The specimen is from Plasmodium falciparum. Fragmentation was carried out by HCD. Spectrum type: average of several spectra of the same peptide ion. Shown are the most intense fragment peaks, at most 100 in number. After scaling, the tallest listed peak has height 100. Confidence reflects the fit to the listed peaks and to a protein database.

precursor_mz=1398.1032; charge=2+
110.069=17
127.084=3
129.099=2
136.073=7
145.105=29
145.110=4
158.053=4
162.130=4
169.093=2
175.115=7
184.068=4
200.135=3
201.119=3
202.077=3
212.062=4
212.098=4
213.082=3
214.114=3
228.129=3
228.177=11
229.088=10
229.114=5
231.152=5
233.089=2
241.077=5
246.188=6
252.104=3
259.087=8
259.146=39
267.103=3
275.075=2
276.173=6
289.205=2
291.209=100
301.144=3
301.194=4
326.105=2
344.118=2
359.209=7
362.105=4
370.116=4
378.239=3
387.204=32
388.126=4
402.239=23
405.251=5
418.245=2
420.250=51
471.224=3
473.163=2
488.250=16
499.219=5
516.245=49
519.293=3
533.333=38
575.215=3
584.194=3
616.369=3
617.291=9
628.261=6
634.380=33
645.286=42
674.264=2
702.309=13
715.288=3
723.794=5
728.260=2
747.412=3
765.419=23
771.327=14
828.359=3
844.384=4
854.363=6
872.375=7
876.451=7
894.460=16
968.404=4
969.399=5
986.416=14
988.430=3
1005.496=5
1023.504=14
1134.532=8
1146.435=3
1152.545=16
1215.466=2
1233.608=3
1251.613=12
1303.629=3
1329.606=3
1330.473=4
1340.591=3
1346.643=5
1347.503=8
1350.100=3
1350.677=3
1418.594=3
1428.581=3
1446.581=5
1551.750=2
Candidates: {"[+144.1021]-NQEEGS[+79.9663]TNC[+57.0215]SNVVEEEMTLEK[+144.1021]": 0.80, "[+144.1021]-NQEEGST[+79.9663]NC[+57.0215]SNVVEEEMTLEK[+144.1021]": 0.20}
The fragments leave the site open.
Annotation under the best match:
intact tag	145.11
internal-SN-H2O	184.07
internal-VE-CO	201.12
internal-SN	202.08
internal-NV	214.11
internal-VE	229.11
a1	231.15
internal-MT	233.09
internal-EE-H2O	241.08
internal-EE	259.09
b1	259.15
internal-NC[+57.0215]	275.08
y1	291.21
internal-SNV	301.14
a2	359.21
internal-NC[+57.0215]S	362.11
internal-EEE-H2O	370.12
b2	387.20
internal-EEE	388.13
y2-H2O	402.24
y2	420.25
a3	488.25
b3-NH3	499.22
b3	516.25
y3	533.33
y4-H2O	616.37
a4	617.29
b4-NH3	628.26
y4	634.38
b4	645.29
b5	702.31
y5-H2O	747.41
y5	765.42
b6-H3PO4	771.33
b7-H3PO4	872.38
y6-H2O	876.45
y6	894.46
b8-H3PO4	986.42
y7-H2O	1005.50
y7	1023.50
y8-H2O	1134.53
b9-H3PO4	1146.44
y8	1152.55
y9-H2O	1233.61
y9	1251.61
b11-H3PO4	1347.50
y10	1350.68
b12-H3PO4	1446.58
y12	1551.75